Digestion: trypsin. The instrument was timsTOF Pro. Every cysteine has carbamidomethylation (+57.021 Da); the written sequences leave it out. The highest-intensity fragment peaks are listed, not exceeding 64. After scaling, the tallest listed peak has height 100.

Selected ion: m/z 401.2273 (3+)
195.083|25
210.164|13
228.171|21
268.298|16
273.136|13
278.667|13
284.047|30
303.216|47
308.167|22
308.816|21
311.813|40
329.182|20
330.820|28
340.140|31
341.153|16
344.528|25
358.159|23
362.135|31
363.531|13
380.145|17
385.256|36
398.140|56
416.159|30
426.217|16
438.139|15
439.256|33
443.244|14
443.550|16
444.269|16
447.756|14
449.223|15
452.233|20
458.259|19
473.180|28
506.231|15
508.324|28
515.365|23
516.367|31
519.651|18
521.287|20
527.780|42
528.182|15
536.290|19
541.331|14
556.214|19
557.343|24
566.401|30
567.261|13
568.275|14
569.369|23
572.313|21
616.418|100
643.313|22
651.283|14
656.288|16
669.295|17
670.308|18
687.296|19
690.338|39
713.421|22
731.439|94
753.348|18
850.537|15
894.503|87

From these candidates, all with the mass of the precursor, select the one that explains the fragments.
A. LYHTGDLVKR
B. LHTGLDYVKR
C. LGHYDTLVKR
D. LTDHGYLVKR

C, LGHYDTLVKR.

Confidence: 0.99
Ion assignments: y2 at 303.216; b3 at 308.167; y8³⁺ at 344.528; int. YDT-H2O at 362.135; y9³⁺ at 363.531; int. YDT at 380.145; y3-NH3 at 385.256; int. HYD at 416.159; y7²⁺ at 447.756; int. GHYD at 473.180; y4 at 515.365; y9-NH3²⁺ at 536.290; y5 at 616.418; b6-H2O at 669.295; b6 at 687.296; y6-H2O at 713.421; y6 at 731.439; y7 at 894.503